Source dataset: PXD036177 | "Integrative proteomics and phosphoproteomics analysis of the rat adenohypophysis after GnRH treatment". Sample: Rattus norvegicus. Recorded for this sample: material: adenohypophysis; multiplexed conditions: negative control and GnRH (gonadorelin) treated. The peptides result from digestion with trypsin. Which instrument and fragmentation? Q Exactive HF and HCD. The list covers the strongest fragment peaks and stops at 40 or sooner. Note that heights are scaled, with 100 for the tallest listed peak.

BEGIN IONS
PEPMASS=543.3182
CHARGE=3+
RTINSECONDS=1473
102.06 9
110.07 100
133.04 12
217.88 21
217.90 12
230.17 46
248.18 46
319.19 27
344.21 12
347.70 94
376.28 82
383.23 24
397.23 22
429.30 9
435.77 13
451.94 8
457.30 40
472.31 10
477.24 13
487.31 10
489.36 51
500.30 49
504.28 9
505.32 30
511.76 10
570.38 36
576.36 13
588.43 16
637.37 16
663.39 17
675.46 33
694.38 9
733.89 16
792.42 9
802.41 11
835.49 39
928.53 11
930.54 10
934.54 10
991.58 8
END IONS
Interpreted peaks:
mz,ion
376.28,y(1)
489.36,y(2)
588.43,y(3)
675.46,y(4)
835.49,y(5)
991.58,y(7)
500.30,b(3)
319.19,b(4)²⁺
694.38,b(5)
347.70,b(5)²⁺
397.23,b(6)²⁺
477.24,b(7)²⁺
511.76,b(8)-H2O²⁺
472.31,a(3)
110.07,imm. H
133.04,imm. C(cam)
230.17,whole tag
Putative IDs: {"(tmt)-AAQHGVC(cam)SVLK(tmt)": "99%"}
Modifications: a TMT 6/10/11-plex tag on the N-terminus, carbamidomethylation on C7 and a TMT 6/10/11-plex tag on K11 | Elemental formula: C65[13C]8H124N18[15N]2O19S | Share of listed intensity explained: 61% | Precursor neutral mass: 1626.933 Da | Residues whose order the peaks leave open: A1-Q3